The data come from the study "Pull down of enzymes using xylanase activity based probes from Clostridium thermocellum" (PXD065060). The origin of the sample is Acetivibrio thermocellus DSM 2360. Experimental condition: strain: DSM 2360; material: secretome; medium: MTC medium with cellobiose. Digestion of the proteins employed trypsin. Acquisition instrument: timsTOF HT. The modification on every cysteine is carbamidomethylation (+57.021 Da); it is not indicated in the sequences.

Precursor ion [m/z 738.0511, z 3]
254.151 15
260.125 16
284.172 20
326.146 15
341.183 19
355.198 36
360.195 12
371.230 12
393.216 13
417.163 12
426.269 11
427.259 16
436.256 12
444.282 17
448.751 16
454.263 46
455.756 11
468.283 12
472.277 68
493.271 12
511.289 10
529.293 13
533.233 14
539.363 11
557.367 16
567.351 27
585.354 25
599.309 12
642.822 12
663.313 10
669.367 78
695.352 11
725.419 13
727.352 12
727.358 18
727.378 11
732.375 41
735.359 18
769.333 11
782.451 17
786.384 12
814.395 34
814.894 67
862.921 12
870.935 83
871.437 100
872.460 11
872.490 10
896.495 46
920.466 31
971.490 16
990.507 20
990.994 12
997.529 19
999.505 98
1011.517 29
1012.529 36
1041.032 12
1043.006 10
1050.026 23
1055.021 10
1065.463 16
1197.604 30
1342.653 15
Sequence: LTGTVIGTQGSWN(+0.98)NIGNTIHK
Conf.: 0.98
Modifications: deamidation on N13 | Calculated mass: 2211.1284 Da | Error: +1.4 ppm | Matched intensity: 71% | Taxon: Acetivibrio thermocellus | Observed mass: 2211.131 Da | Residues whose order the peaks leave open: G3-T4, G7-T8, Q9-G10, G16-I19, H20-K21
Ions assigned: y2 284.172, y6 669.367, y7 782.451, y8 896.495, y8(2+) 448.751, y9 1011.517, y10 1197.604, y10(2+) 599.309, y11(2+) 642.822, y13(2+) 735.359, y15(2+) 814.395, y16(2+) 870.935, y17(2+) 920.466, y19(2+) 999.505, y20(2+) 1050.026, b5 472.277, b6 585.354, y19-18(2+) 990.507, y19-17(2+) 990.994, y20-18(2+) 1041.032, b3-18 254.151, b4-18 355.198, b5-18 454.263, b6-18 567.351, b8-18 725.419, b11-18 997.529, a5 444.282, a6 557.367, precursor-17(3+) 732.375, TGT internal 260.125, GTVI internal 371.230, y16(2+) iso1 871.437, y9 iso1 1012.529